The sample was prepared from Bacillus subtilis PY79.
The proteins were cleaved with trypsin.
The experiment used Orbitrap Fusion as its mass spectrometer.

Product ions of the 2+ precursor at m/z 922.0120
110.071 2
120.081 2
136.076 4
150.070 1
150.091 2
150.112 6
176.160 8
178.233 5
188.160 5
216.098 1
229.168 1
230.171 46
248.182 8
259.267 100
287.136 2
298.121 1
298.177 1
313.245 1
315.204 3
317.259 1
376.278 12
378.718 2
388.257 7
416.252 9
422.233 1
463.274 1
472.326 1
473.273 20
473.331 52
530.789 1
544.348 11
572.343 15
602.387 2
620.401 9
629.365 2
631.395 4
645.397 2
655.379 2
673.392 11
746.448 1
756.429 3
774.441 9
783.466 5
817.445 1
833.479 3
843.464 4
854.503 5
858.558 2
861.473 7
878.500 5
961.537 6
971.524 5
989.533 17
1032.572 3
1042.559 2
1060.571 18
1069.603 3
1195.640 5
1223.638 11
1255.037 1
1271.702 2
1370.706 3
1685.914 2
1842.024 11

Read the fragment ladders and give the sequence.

Precursor (2+) at m/z 922.0120: neutral mass 1842.009 Da.

y ions: C-terminus first, starting mass water plus a proton (19.018):
y1 376.278: +357.260 = K(+229.16)
y2 473.331: +97.053 = P
y3 620.401: +147.070 = F
y4 783.466: +163.065 = Y
y5 854.503: +71.037 = A
y7 1069.603: +215.100 = perhaps N + T, or Q + S (order unknown)
y9 1271.702: +202.099 = a gap consistent with T + T
MH+ exceeds the last y ion by 571.31, corresponding to unidentified residues

b ions: N-terminus first, starting mass one proton (1.007):
b1 416.252: +415.245 = W with the terminal +229.16
b2 473.273: +57.021 = G
b3 572.343: +99.070 = V
b4 673.392: +101.049 = T
b5 774.441: +101.049 = T
b6 861.473: +87.032 = S
b7 989.533: +128.060 = Q
b8 1060.571: +71.038 = A
b9 1223.638: +163.067 = Y
b10 1370.706: +147.068 = F
The whole peptide (MH+ - H2O) lies 454.30 above the last b ion, matching perhaps K(+229.16) + P (order unknown)

Answer: the peptide is (+229.16)-WGVTTSQAYFPK(+229.16), with calculated mass 1842.008 Da.

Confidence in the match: very strong
Marked peaks: 120.081: immonium F, 136.076: immonium Y, 216.098: internal SQ, 230.171: whole tag, 287.136: internal SQA, 376.278: y1+, 388.257: a1+, 416.252: b1+, 473.273: b2+, 473.331: y2+, 544.348: a3+, 572.343: b3+, 602.387: y3-H2O+, 620.401: y3+, 645.397: a4+, 655.379: b4-H2O+, 673.392: b4+, 746.448: a5+, 756.429: b5-H2O+, 774.441: b5+, 783.466: y4+, 833.479: a6+, 843.464: b6-H2O+, 854.503: y5+, 861.473: b6+, 961.537: a7+, 971.524: b7-H2O+, 989.533: b7+, 1032.572: a8+, 1042.559: b8-H2O+, 1060.571: b8+, 1069.603: y7+, 1195.640: a9+, 1223.638: b9+, 1271.702: y9+, 1370.706: b10+